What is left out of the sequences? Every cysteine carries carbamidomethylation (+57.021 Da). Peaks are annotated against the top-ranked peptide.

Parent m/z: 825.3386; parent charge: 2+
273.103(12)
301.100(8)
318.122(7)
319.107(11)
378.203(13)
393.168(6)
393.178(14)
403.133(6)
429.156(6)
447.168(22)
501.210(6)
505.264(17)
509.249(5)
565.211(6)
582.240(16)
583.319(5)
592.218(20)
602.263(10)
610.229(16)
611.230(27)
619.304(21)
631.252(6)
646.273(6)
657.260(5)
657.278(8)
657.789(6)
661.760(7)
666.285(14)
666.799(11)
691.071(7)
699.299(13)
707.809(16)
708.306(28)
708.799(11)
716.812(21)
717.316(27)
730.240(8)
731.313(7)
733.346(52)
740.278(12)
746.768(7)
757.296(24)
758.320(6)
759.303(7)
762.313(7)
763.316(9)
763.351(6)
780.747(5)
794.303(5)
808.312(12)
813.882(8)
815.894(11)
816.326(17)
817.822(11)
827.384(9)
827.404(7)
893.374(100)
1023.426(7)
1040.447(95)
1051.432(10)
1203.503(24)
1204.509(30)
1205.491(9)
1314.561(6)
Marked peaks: b3-H2O at 301.10; b3 at 319.11; internal TQY at 393.18; b4-H2O at 429.16; b4 at 447.17; y4 at 505.26; b5-H2O at 592.22; y9 2+ at 602.26; b5 at 610.23; y5 at 619.30; y10-H2O 2+ at 657.28; y10 2+ at 666.29; y11-H2O 2+ at 707.81; y11-NH3 2+ at 708.31; y11 2+ at 716.81; y11 2+ 13C at 717.32; y6 at 733.35; b6-NH3 at 740.28; b6 at 757.30; p-H2O 2+ at 816.33; y7 at 893.37; y8-NH3 at 1023.43; y8 at 1040.45; y9 at 1203.50; y9 13C at 1204.51
Proposed sequence: GCTQYFCNNQTEK
Conf.: very strong
Intensity explained: 65%; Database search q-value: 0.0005; Neutral mass: 1648.663 Da; Stretches of unproven order: G1-C2, Q10-K13

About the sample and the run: The sample was obtained from Adineta vaga. Experimental condition: material: whole animal soluble protein extract. For digestion, trypsin was used. Instrument used: timsTOF Pro.